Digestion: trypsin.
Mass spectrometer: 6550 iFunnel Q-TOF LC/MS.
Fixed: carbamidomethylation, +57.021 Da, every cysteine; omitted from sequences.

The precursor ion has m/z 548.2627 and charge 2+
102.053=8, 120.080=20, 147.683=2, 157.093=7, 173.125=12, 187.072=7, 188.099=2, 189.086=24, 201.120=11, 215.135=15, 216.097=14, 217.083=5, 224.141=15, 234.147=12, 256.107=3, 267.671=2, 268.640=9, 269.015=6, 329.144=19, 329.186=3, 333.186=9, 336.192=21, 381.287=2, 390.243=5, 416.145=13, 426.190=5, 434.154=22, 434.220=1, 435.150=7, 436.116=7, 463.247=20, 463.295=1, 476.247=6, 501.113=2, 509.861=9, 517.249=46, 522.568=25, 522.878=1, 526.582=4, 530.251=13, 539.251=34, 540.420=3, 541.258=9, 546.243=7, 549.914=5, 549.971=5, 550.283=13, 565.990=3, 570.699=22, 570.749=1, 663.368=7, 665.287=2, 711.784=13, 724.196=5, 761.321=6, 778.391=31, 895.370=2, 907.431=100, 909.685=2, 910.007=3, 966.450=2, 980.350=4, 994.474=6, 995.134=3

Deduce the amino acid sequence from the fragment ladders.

The precursor sits at m/z 548.2627 with charge 2+, so the neutral mass is 1094.511 Da.

y ions, from the C-terminus, starting at water plus a proton (19.018):
y2 234.147: +215.129 = perhaps K + S (order unknown)
y4 463.247: +229.100 = perhaps Q + T (order unknown)
y5 550.283: +87.036 = S
y6 663.368: +113.085 = L/I
y7 778.391: +115.023 = D
y8 907.431: +129.040 = E
y9 994.474: +87.043 = S
Gap between the last y ion and the whole peptide (MH+): 101.04 = T

Here is the b series, read from the N-terminus and starting from a proton (1.007):
b2 189.086: +188.079 = perhaps G + M, or S + T (order unknown)
b? 546.243: +357.157 = a gap of unknown composition
b? 761.321: +215.078 = perhaps N + T, or Q + S (order unknown)
The last b ion falls 316.19 short of MH+ minus water, which corresponds to a gap of unknown composition

Across the two ladders, b 761.321 to the complement of y 463.247: 128.04 = Q
Across the two ladders, b 761.321 to the complement of y 234.147: 101.06 = T

So far the sequence reads TSEDLSQT[215.129], with masses in place of the unread parts. Leu and Ile weigh the same, so both are written L.

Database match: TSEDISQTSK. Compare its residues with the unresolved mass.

215.129 = SK (calculated 215.127)
The whole peptide comes to 1094.509 Da, against 1094.511 measured.

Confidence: confident, 99%
Fragment ions: 189.086 is b2; 234.147 is y2; 463.247 is y4; 539.251 is parent-H2O++; 546.243 is b5; 550.283 is y5; 663.368 is y6; 761.321 is b7; 778.391 is y7; 907.431 is y8; 994.474 is y9